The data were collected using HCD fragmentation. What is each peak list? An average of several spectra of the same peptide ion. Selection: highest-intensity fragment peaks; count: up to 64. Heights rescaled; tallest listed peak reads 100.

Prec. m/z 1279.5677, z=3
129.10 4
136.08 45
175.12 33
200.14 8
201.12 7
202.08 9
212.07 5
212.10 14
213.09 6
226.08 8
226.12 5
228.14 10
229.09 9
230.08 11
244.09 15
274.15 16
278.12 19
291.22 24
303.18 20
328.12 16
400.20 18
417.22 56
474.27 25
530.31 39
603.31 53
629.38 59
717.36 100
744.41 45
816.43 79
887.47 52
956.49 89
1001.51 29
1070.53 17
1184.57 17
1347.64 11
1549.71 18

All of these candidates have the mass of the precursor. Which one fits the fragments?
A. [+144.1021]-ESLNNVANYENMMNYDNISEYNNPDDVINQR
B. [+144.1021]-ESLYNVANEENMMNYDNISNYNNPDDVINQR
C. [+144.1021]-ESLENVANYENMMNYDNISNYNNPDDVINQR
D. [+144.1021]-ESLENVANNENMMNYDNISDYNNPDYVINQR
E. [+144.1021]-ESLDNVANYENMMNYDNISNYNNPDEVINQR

Answer: C
Matched b and y fragment ions: 12 for A, 12 for B, 17 for C, 12 for D and 7 for E.

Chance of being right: 0.99
Assigned peaks: 175.12 y1; 303.18 y2; 417.22 y3; 530.31 y4; 629.38 y5; 744.41 y6; 956.49 y8; 1070.53 y9; 1184.57 y10; 1347.64 y11; 274.15 b1; 474.27 b3; 603.31 b4; 717.36 b5; 816.43 b6; 887.47 b7; 1001.51 b8; 400.20 y3-NH3; 200.14 internal-NI-CO; 201.12 internal-SL; 202.08 internal-SN; 212.10 internal-NP; 213.09 internal-PD; 226.08 internal-EN-H2O; 228.14 internal-NI; 229.09 internal-NN; 230.08 internal-DN; 244.09 internal-EN; 278.12 internal-NY; 328.12 internal-PDD; 136.08 imm(Y)